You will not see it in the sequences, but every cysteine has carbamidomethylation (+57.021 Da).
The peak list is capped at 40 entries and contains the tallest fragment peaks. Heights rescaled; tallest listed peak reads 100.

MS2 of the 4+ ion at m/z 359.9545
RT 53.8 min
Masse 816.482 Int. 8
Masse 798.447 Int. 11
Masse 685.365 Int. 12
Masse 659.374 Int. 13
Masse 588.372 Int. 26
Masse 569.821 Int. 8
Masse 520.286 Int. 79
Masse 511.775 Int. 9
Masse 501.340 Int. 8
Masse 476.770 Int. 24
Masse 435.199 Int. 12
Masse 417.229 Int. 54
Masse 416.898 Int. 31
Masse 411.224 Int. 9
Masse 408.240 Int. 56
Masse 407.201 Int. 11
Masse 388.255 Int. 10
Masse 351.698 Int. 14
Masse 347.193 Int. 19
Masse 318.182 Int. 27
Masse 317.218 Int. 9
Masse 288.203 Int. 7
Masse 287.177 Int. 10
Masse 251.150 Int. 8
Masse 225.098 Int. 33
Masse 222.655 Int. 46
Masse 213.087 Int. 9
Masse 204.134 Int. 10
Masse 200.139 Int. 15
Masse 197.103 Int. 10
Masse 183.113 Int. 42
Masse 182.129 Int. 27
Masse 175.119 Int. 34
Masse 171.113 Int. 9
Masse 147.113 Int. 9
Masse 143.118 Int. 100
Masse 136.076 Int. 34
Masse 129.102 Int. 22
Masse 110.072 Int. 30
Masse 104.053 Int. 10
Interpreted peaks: 110.072 Imm-H; 143.118 a2; 171.113 b2; 175.119 y1; 197.103 internal SH-28; 222.655 y3(2+); 225.098 internal SH; 251.150 internal HL; 287.177 y4(2+); 318.182 y7(3+); 347.193 y8(3+); 351.698 y5(2+); 408.240 y6(2+); 476.770 y7(2+); 511.775 y8-17(2+); 520.286 y8(2+); 569.821 y9(2+); 685.365 y5-17; 798.447 y6-17
First choice: GLQVSHLEELRR
Reliability: 0.99
Other possibilities: none in contention
Mods: none
Monoisotopic mass: 1435.7896 Da
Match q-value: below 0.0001
Source protein: Large ribosomal subunit protein uL10 (rplJ, A0AAI8MNP3)
Order not fixed by the main ion series: G1-L2, L10-R11

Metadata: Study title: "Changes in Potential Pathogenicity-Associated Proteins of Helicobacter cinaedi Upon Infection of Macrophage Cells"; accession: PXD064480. The sample was obtained from Helicobacter cinaedi CCUG 18818 = ATCC BAA-847. Experimental condition: strain: ATCC BAA-847. Proteins were subjected to digestion with trypsin. What were the spectra measured on? Q Exactive HF.